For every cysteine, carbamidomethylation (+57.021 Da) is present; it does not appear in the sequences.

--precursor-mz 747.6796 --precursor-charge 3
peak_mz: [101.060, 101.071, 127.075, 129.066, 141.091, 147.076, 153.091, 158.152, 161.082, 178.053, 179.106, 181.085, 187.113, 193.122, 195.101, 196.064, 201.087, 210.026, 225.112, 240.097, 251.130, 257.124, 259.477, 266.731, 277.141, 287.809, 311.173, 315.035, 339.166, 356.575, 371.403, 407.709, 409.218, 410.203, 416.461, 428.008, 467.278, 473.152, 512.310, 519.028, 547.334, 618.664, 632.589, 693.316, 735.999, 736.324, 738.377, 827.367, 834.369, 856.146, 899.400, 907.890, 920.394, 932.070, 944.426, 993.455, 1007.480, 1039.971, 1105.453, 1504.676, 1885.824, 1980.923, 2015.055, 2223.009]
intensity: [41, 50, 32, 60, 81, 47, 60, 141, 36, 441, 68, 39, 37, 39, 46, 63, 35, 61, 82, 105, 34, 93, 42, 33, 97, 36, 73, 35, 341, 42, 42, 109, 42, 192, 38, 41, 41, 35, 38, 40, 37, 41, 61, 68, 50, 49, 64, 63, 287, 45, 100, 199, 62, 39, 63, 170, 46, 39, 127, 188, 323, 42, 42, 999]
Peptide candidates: {"QQVAFYGQTLGQAQAHSQEQ and a sodium ion in place of a proton (+21.982 Da), position not fixed by the fragments": "40%"}
Identified fragments: 101.071 is a1; 129.066 is y1-H2O; 147.076 is y1; 240.097 is b2-NH3; 257.124 is b2; 339.166 is b3-NH3; 409.218 is b4-H2O; 410.203 is b4-NH3; 834.369 is y15 2+; 899.400 is y16-NH3 2+; 907.890 is y16 2+; 920.394 is y8; 1105.453 is y10; 1504.676 is y14; 1885.824 is y17

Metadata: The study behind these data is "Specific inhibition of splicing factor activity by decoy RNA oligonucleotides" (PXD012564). The analysed material came from Homo sapiens. The enzyme used for digestion was trypsin. Instrument | Q Exactive. Fragment m/z values are singly charged equivalents where a charge could be assigned, and as recorded otherwise.